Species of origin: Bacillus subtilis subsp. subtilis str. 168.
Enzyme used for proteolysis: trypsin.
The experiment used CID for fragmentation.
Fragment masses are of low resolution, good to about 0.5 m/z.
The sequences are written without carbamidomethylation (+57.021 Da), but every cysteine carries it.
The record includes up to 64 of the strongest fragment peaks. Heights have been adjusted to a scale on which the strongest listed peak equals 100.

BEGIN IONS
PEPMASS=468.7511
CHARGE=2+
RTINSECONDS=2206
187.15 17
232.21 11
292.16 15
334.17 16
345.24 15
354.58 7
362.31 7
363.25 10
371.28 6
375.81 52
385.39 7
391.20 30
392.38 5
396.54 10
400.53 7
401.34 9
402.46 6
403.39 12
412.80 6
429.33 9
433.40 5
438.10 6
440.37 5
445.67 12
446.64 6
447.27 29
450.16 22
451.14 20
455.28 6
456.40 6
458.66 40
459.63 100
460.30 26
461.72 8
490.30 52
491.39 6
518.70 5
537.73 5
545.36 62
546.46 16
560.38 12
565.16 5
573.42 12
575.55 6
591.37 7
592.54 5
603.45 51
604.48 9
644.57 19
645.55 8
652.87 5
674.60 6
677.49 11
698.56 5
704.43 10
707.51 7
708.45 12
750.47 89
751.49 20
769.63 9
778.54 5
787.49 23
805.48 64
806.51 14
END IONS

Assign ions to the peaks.
187.15 b2, 334.17 b3, 345.24 y3-17, 362.31 y3, 375.81 y6^2+, 403.39 b7^2+, 429.33 b4-18, 433.40 y7^2+, 447.27 b4, 459.63 prec-18^2+, 490.30 y4, 491.39 y4 13C, 603.45 y5, 604.48 y5 13C, 750.47 y6, 751.49 y6 13C, 787.49 b7-18, 805.48 b7, 806.51 b7 13C

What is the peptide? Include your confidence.
ADFLKTEI
Assignment confidence: confident, 99%

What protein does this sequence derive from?
Uncharacterized HTH-type transcriptional regulator YbzH (ybzH, C0H3S9), residues 93 to 100.

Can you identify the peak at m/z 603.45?
Peak m/z 603.45 -> y5: the last 5 residues (LKTEI), charge 1+.